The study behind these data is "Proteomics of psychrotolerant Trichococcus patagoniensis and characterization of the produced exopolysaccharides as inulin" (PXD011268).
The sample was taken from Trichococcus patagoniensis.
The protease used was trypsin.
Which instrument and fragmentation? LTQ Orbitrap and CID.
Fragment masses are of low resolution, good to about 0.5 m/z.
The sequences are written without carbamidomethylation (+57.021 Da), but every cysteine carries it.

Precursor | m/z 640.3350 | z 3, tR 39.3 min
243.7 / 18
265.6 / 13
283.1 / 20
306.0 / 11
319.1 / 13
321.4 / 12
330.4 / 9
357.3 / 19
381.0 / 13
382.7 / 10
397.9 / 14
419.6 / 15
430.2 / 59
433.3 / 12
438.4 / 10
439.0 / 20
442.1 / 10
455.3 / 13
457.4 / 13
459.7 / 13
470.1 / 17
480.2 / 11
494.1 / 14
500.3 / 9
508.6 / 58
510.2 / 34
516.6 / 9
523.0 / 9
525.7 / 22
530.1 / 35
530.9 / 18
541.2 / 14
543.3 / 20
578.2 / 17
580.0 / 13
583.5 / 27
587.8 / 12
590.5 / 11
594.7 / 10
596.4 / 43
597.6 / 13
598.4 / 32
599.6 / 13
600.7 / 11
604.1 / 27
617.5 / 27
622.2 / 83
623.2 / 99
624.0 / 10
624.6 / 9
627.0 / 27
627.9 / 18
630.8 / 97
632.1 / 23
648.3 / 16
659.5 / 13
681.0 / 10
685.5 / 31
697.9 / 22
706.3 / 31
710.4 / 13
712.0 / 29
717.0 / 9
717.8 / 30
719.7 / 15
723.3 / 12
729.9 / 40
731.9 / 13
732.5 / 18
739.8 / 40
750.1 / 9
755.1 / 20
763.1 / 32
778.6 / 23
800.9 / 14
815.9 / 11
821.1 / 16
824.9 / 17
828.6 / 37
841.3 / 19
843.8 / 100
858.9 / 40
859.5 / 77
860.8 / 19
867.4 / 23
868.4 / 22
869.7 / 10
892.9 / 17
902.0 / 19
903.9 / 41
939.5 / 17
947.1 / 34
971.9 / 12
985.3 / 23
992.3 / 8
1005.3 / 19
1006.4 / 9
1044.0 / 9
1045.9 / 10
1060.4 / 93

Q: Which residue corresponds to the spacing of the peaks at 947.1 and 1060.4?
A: A gap of 113.3 fits leucine or isoleucine (L/I), residue mass 113.1.

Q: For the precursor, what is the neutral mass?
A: 1917.983 Da, found by subtracting 1.00728 from the m/z and multiplying the difference by 3.

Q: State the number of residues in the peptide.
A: Length: 17 residues.

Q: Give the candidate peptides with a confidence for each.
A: TMDIGGDKELPYLELPK, probability 95%

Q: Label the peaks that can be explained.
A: 357.3: y(3), 430.2: y(7)(2+), 530.9: b(10)(2+), 717.8: b(13)(2+), 729.9: y(13)(2+), 843.8: y(15)(2+), 859.5: y(7), 947.1: b(9), 1060.4: b(10)

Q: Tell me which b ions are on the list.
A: b9, b10 and b13.